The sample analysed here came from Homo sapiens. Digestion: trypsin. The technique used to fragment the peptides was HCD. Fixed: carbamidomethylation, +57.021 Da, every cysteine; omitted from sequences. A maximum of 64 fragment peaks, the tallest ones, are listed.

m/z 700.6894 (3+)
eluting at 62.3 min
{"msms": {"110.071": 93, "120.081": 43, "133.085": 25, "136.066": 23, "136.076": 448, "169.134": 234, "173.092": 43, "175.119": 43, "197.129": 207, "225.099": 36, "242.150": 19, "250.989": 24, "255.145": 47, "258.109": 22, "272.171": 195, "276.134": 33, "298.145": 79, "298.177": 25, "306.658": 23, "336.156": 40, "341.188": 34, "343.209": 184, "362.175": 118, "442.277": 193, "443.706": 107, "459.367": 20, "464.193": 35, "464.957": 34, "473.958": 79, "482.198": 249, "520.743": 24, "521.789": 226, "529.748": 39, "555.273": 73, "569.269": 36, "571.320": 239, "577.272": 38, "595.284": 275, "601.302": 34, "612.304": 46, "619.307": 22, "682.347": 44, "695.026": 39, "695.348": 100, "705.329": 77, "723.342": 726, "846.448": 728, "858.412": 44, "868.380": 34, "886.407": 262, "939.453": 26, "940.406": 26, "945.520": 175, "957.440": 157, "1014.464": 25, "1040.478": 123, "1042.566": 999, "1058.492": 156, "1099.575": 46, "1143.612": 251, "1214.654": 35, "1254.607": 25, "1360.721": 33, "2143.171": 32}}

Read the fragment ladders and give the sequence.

The precursor, m/z 700.6894 with charge state 3+, has neutral mass 2099.046 Da.

y series, C-terminal residue first, counted from water plus a proton (19.018):
y1 175.119: +156.101 = R
y2 272.171: +97.052 = P
y3 343.209: +71.038 = A
y4 442.277: +99.068 = V
y5 571.320: +129.043 = E
y7 846.448: +275.128 = possibly F + Q, or K + M(+15.99)
y8 945.520: +99.072 = V
y9 1042.566: +97.046 = P
y10 1143.612: +101.046 = T
y11 1214.654: +71.042 = A
End of the y ladder to MH+: 885.40 = a stretch that the mass alone does not identify

b ladder (N-terminus first), start = proton (1.007):
b2 225.099: +224.092 = possibly H + S
b4 482.198: +257.099 = possibly A + W, or C(+57.02) + P, or E + Q
b5 595.284: +113.086 = L/I
b6 723.342: +128.058 = Q
b7 886.407: +163.065 = Y
b8 957.440: +71.033 = A
b9 1058.492: +101.052 = T
b11 1254.607: +196.115 = possibly P + V

So far the sequence reads [224.092 Da][257.099 Da]LQYATPV[275.128 Da]EVAPR, with masses in place of the unread parts. Read L as L or I.

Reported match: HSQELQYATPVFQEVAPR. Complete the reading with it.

224.092 Da is HS, whose residues add up to 224.091.
257.099 Da is QE, whose residues add up to 257.101.
275.128 Da is FQ, whose residues add up to 275.127.
Whole peptide: calculated 2099.044 Da, measured 2099.046.

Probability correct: 99%
Assignments: imm H at 110.071, imm F at 120.081, imm Y at 136.076, internal-PV-CO at 169.134, internal-AT at 173.092, y1 at 175.119, internal-PV at 197.129, b2 at 225.099, internal-LQ at 242.150, y2-NH3 at 255.145, internal-QE at 258.109, y2 at 272.171, internal-FQ at 276.134, b5^2+ at 298.145, internal-TPV at 298.177, internal-YAT at 336.156, y6-H2O^2+ at 341.188, y3 at 343.209, b6^2+ at 362.175, y4 at 442.277, b7^2+ at 443.706, b4-H2O at 464.193, b4 at 482.198, b9-H2O^2+ at 520.743, y9^2+ at 521.789, b9^2+ at 529.748, b10-H2O^2+ at 569.269, y5 at 571.320, b5-H2O at 577.272, b5 at 595.284, internal-PVFQE at 601.302, y6-NH3 at 682.347, a6 at 695.348, b6-H2O at 705.329, b6 at 723.342, y7 at 846.448, a7 at 858.412, b7 at 886.407, b8-NH3 at 940.406, y8 at 945.520, b8 at 957.440, b9-H2O at 1040.478, y9 at 1042.566, b9 at 1058.492, y10 at 1143.612, y11 at 1214.654, b11 at 1254.607